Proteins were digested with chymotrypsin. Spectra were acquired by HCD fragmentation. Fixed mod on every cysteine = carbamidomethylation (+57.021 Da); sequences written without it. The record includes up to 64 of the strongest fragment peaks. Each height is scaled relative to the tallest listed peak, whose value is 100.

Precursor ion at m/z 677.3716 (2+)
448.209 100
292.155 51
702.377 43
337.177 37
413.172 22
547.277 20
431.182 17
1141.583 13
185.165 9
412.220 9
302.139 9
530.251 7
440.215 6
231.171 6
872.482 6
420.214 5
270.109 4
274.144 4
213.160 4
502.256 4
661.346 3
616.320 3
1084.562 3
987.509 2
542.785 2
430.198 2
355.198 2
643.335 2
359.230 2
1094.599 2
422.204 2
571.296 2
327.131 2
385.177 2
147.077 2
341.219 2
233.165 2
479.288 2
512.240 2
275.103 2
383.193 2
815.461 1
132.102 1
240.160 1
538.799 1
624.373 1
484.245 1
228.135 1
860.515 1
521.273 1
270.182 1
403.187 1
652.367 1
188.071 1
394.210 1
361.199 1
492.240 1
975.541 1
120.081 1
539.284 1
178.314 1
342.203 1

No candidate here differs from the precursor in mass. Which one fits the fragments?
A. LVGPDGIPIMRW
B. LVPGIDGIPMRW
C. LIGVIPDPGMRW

LVGPDGIPIMRW (A). b and y ion matches: 14 for A, 8 for B and 2 for C.

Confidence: 0.99
Fragment annotation: 185.165 a2 | 213.160 b2 | 270.109 int. GPD | 270.182 b3 | 327.131 int. GPDG | 361.199 y2 | 383.193 int. PDGI | 492.240 y3 | 521.273 b6-18 | 539.284 b6 | 542.785 y9^2 | 571.296 y10^2 | 624.373 a7 | 652.367 b7 | 702.377 y5 | 815.461 y6 | 872.482 y7 | 975.541 b10-18 | 987.509 y8 | 1084.562 y9 | 1141.583 y10